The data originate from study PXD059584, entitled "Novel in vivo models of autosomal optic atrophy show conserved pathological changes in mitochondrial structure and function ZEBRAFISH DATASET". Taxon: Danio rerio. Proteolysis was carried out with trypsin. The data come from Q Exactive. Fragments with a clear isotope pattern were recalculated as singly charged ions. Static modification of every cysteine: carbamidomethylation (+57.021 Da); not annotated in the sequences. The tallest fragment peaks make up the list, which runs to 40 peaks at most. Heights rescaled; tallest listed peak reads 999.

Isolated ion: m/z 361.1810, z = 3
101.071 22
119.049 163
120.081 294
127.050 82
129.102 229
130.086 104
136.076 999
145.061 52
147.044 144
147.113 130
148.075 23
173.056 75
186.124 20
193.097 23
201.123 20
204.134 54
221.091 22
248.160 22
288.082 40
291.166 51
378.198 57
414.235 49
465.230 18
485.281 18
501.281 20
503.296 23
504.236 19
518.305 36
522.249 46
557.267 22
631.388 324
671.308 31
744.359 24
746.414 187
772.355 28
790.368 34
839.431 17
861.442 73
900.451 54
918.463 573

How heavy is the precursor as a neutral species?
1080.521 Da, the result of (m/z minus 1.00728) times 3.

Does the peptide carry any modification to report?
No modifications to list.

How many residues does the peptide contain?
9 amino acid residues.

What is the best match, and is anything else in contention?
YGDDLRNTK
Chance of being right: 0.99

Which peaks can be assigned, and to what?
136.076 = Y immonium, 918.463 = y8, 631.388 = y5, 129.102 = y1-H2O, 746.414 = y6, 147.113 = y1, 130.086 = y1-NH3, 173.056 = int GD, 861.442 = y7, 900.451 = y8-H2O, 145.061 = int GD-CO, 288.082 = int GDD, 518.305 = y4, 193.097 = a2, 221.091 = b2, 248.160 = y2, 501.281 = y4-NH3, 485.281 = int LRNT

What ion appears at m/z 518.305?
The ion y4 accounts for m/z 518.305: the last 4 residues (RNTK), charge 1+.

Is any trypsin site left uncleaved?
Total missed: 1 (after R6).